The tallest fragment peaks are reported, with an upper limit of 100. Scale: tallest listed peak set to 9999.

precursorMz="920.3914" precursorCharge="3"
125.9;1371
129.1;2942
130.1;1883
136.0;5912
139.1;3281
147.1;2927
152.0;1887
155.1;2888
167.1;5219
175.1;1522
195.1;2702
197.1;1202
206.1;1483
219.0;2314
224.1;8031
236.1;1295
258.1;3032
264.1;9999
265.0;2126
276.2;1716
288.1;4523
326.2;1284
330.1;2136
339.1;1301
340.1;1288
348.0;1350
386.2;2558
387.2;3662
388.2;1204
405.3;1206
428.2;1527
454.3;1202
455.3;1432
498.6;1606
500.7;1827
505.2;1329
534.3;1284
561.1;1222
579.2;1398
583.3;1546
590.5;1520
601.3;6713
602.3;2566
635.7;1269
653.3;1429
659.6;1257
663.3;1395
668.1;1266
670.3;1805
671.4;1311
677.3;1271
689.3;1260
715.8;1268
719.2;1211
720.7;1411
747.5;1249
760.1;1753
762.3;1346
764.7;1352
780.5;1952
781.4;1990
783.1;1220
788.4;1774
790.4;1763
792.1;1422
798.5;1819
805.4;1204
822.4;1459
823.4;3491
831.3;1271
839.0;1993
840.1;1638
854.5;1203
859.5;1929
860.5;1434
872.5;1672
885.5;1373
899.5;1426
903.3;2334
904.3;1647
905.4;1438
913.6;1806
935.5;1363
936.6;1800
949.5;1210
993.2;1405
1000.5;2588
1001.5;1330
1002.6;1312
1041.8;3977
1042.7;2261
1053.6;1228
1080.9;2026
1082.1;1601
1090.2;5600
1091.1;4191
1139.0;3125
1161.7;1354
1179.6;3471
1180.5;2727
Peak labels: y(1) +K 147.1, y(2) +E 276.2, y(3) +E 405.3, y(5) +PV 601.3, y(21)^2 1139.0, b(2) +M(+15.99)A 219.0, b(3) +S(+79.97) 386.2, b(6) +PPP 677.3, b(16)^2 790.4, y(5)-18 583.3, y(6)-98 670.3, y(7)-98 798.5, y(8)-98 935.5, y(10)-98 1179.6, b(3)-98 288.1, b(6)-98 579.2, y(20)-98^2 or y(19)^2 1041.8, y(21)-98^2 or y(20)^2 1090.2, y(5) 13C 602.3
Candidates, best first:
- M(+15.99)AS(+79.97)PPPSGPPSAAHTPFHQS(+79.97)PVEEK (confidence 99%)
Elemental formula: C114H173N31O43P2S
Theoretical neutral mass: 2758.1499 Da
Precursor error: +0.9 ppm
Matched intensity: 24%
Protein's organism: Mus musculus

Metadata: The sample analysed here came from Mus musculus. The mass spectrometer used for acquisition was Orbitrap Fusion Lumos. Fragment m/z values are accurate only to about 0.5.